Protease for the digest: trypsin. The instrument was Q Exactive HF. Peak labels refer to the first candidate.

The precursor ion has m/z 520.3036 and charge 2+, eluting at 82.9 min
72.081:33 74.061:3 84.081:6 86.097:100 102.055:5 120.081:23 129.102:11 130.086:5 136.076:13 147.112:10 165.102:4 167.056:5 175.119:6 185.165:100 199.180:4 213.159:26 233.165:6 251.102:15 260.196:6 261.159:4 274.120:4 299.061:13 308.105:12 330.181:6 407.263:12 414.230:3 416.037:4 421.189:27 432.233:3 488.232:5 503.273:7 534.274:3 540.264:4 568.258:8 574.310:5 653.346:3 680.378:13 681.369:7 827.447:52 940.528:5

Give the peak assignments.
147.11 → y(1)+ +K
260.20 → y(2)+ +L
407.26 → y(3)+ +F
680.38 → y(5)+ +C[Carbamidomethyl]L
827.45 → y(6)+ +F
414.23 → y(6)++
940.53 → y(7)+ +I
213.16 → b(2)+ +VI
129.10 → y(1)-H2O+
130.09 → y(1)-NH3+
185.17 → a(2)+
233.17 → int IF-CO
261.16 → int IF
274.12 → int C[Carbamidomethyl]L
308.11 → int FC[Carbamidomethyl]
421.19 → int IFC[Carbamidomethyl]
534.27 → int IFC[Carbamidomethyl]L
568.26 → int FC[Carbamidomethyl]LF
72.08 → Imm-V
84.08 → Imm-K-NH3
86.10 → Imm-L/I
120.08 → Imm-F

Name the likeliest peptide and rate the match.
VIFC[Carbamidomethyl]LFLK (prob. 0.99)

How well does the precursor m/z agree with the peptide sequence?
The calculated value is m/z 520.3041, and the resulting error is -0.9 ppm.

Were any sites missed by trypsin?
Zero.

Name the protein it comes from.
Macro domain-containing protein (100117741, A0A7M7HFR1), residues 251 to 258.